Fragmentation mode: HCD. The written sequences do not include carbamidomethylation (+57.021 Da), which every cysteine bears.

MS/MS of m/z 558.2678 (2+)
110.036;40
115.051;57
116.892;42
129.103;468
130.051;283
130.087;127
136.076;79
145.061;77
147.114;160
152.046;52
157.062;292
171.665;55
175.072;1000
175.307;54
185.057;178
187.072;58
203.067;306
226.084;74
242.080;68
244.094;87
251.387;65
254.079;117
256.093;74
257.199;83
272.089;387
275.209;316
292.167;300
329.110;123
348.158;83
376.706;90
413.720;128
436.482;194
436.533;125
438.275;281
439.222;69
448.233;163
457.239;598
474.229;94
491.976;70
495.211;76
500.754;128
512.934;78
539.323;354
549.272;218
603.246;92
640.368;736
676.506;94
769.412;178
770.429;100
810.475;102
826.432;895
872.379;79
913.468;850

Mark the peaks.
147.11 = y1; 275.21 = y2; 438.28 = y3; 539.32 = y4; 640.37 = y5; 769.41 = y6; 826.43 = y7; 413.72 = y7++; 913.47 = y8; 457.24 = y8++; 500.75 = y9++; 203.07 = b2; 129.10 = y1-H2O; 130.09 = y1-NH3; 257.20 = y2-H2O; 448.23 = y8-H2O++; 185.06 = b2-H2O; 272.09 = b3-H2O; 329.11 = b4-H2O; 175.07 = a2; 145.06 = int(SG); 187.07 = int(GE); 292.17 = int(YK); 495.21 = int(ETTY); 136.08 = immonium Y

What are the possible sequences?
DSSGETTYKK
Match probability: 99%

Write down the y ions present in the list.
y1, y2, y3, y4, y5, y6, y7, y8 and y9.

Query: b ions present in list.
b2.

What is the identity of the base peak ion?
Assignment for m/z 175.072: a2, i.e. the first 2 residues (DS), charge 1+, minus CO.